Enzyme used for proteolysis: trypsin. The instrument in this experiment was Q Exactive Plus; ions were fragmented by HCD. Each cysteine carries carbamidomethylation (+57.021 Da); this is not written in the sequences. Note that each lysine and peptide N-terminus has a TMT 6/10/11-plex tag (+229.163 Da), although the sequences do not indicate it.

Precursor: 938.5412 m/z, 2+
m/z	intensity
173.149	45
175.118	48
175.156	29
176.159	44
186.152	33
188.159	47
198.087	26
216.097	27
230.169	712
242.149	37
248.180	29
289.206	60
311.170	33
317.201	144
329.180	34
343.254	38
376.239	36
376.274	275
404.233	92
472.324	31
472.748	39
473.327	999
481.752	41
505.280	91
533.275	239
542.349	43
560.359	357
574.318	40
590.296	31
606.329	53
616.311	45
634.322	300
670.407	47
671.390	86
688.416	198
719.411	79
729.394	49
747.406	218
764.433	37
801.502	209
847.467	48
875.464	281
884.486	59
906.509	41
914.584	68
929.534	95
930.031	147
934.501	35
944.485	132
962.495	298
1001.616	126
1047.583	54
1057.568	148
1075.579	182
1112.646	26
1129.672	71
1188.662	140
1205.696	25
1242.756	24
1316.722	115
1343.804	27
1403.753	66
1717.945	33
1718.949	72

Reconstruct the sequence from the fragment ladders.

The precursor sits at m/z 938.5412 with charge 2+, so the neutral mass is 1875.068 Da.

y series (read from the C-terminus; start 19.018, water plus a proton):
y1 376.274: +357.256 = K(+229.16)
y2 473.327: +97.053 = P
y3 560.359: +87.032 = S
y4 688.416: +128.057 = Q
y5 801.502: +113.086 = L/I
y6 914.584: +113.082 = L/I
y7 1001.616: +87.032 = S
y8 1129.672: +128.056 = Q
y9 1242.756: +113.084 = L/I
y10 1343.804: +101.048 = T
Mass difference, last y ion to MH+: 532.27 = residues not identified by this step

b series, read from the N-terminus, beginning at a proton (1.007):
b1 317.201: +316.194 = S with the terminal +229.16
b2 404.233: +87.032 = S
b3 533.275: +129.042 = E
b4 634.322: +101.047 = T
b5 747.406: +113.084 = L/I
b6 875.464: +128.058 = Q
b7 962.495: +87.031 = S
b8 1075.579: +113.084 = L/I
b9 1188.662: +113.083 = L/I
b10 1316.722: +128.060 = Q
b11 1403.753: +87.031 = S
MH+ - H2O - last b ion: 454.31 = a gap consistent with K(+229.16) + P

The matching peptide is SSETLQSIIQSPK; 1875.072 Da is its calculated mass. These steps cannot tell L from I.

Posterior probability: 0.99
Fragment assignments:
473.327	y2
230.169	intact tag
560.359	y3
634.322	b4
962.495	b7
875.464	b6
376.274	y1
533.275	b3
747.406	b5
801.502	y5
688.416	y4
1075.579	b8
1057.568	b8-H2O
930.031	p-NH3^2+
317.201	b1
1188.662	b9
944.485	b7-H2O
1001.616	y7
1316.722	b10
929.534	p-H2O^2+
404.233	b2
505.280	a3
671.390	y4-NH3
719.411	a5
1129.672	y8
914.584	y6
1403.753	b11
289.206	a1
1047.583	a8
606.329	a4
729.394	b5-H2O
847.467	a6
670.407	y4-H2O
616.311	b4-H2O
542.349	y3-H2O
242.149	internal LQ
376.239	a2
934.501	a7
329.180	internal LQS
311.170	internal LQS-H2O
1343.804	y10
216.097	internal QS
1112.646	y8-NH3
198.087	internal QS-H2O
1242.756	y9